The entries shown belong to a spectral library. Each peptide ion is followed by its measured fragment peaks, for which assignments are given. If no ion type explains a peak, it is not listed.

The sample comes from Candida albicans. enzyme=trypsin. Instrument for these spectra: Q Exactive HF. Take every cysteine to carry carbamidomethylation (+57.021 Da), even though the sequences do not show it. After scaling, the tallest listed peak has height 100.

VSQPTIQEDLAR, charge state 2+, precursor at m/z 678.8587
[159.113:2] a2;
[169.097:3] b2-H2O;
[171.112:1] internal-PT-CO;
[175.119:5] y1;
[181.097:2] internal-PT-H2O;
[187.108:2] b2;
[198.087:2] internal-SQ-H2O;
[199.107:3] internal-PT;
[216.098:7] internal-SQ;
[246.156:2] y2;
[297.155:12] b3-H2O;
[315.165:2] b3;
[359.239:7] y3;
[422.728:1] y7(2+);
[440.250:2] internal-QPTI;
[474.266:4] y4;
[512.774:2] y9-H2O(2+);
[521.779:33] y9(2+);
[576.803:21] y10-H2O(2+);
[585.809:1] y10(2+);
[603.308:10] y5;
[713.361:1] y6-H2O;
[714.338:3] y6-NH3;
[731.367:22] y6;
[844.449:10] y7;
[945.495:9] y8;
[1024.536:4] y9-H2O;
[1042.550:100] y9;
[1153.580:3] y10-NH3;
[1170.610:2] y10;
[1257.637:2] y11
Probability correct: 0.99